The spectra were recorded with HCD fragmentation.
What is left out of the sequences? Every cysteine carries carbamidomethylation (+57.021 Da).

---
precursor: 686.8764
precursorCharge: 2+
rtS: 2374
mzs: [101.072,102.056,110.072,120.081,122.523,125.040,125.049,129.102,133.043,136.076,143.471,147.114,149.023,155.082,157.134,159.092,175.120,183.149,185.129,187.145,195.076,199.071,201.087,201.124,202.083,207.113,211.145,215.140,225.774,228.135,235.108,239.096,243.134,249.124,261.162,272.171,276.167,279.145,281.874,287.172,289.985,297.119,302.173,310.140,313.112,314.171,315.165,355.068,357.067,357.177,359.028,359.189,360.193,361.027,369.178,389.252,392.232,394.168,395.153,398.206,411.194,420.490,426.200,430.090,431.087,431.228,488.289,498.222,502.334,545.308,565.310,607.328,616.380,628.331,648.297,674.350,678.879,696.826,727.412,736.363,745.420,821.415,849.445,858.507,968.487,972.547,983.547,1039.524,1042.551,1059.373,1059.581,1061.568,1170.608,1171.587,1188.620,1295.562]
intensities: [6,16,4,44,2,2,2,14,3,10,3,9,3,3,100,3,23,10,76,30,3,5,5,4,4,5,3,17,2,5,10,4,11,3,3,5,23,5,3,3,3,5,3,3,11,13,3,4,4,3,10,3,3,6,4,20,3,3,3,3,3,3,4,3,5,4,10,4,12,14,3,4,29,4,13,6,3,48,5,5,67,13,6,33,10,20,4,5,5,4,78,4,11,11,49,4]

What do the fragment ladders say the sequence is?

Precursor (2+) at m/z 686.8764: neutral mass 1371.738 Da.

From a start of water plus a proton (19.018), the y ions read from the C-terminal end:
y1 175.120: +156.102 = R
y2 276.167: +101.047 = T
y3 389.252: +113.085 = L/I
y4 502.334: +113.082 = L/I
y5 616.380: +114.046 = N
y6 745.420: +129.040 = E
y7 858.507: +113.087 = L/I
y8 972.547: +114.040 = N
y9 1059.581: +87.034 = S
y10 1188.620: +129.039 = E
Between the last y ion and the whole peptide (MH+): 184.13 = a gap that could be A + L/I

b ions: N-terminus first, starting mass one proton (1.007):
b2 185.129: +184.122 = a gap that could be A + L/I
b3 314.171: +129.042 = E
b? 628.331: +314.160 = a gap that could be K + W

So far the sequence reads [gap 184.122]ESNLENLLTR, with masses in place of the unread parts. Mass does not tell L from I, so L stands for either.

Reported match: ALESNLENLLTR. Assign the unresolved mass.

AL weighs 184.121, for the gap of 184.122.
Whole peptide: calculated 1371.736 Da, measured 1371.738.

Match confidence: 99%
Identified fragments:
imm(E) 102.06
a2+ 157.13
y1+ 175.12
b2+ 185.13
internal LT-CO 187.15
internal SN 202.08
internal LT 215.14
internal NL 228.14
internal LE 243.13
y2+ 276.17
b3+ 314.17
internal SNL 315.17
internal NLE 357.18
y3+ 389.25
b5-NH3+ 498.22
y4+ 502.33
y5+ 616.38
b6+ 628.33
y6-H2O+ 727.41
y6+ 745.42
y7+ 858.51
y8+ 972.55
y9-NH3+ 1042.55
y9+ 1059.58
y10-H2O+ 1170.61
y10-NH3+ 1171.59
y10+ 1188.62